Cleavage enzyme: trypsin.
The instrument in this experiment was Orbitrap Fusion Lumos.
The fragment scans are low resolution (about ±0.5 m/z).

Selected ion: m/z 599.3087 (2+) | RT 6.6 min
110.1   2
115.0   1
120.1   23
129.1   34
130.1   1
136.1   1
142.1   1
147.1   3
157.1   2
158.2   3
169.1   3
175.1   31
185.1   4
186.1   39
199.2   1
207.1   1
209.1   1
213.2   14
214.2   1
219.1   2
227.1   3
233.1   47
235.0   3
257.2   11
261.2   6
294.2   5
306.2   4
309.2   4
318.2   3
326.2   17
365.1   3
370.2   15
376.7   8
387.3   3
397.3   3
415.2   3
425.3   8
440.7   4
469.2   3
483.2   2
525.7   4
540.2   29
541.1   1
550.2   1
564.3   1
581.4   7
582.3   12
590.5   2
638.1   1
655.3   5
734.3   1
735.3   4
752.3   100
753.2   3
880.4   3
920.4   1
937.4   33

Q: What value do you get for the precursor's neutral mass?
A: In daltons, 1196.603, from (m/z − 1.00728) × 2.

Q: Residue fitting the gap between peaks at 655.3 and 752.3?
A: Measured gap 97.0 versus residue mass 97.1: a match to proline (P).

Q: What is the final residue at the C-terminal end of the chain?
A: R, arginine.

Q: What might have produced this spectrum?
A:
1. FIGKPDMAYR | 99%

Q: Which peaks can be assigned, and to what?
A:
175.1,y1
540.2,y4
655.3,y5
752.3,y6
376.7,y6(2+)
880.4,y7
440.7,y7(2+)
937.4,y8
469.2,y8(2+)
525.7,y9(2+)
261.2,b2
318.2,b3
158.2,y1-NH3
735.3,y6-NH3
233.1,a2
136.1,imm. Y
541.1,y4 isotope
753.2,y6 isotope

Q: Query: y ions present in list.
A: y1, y4, y5, y6, y7, y8 and y9.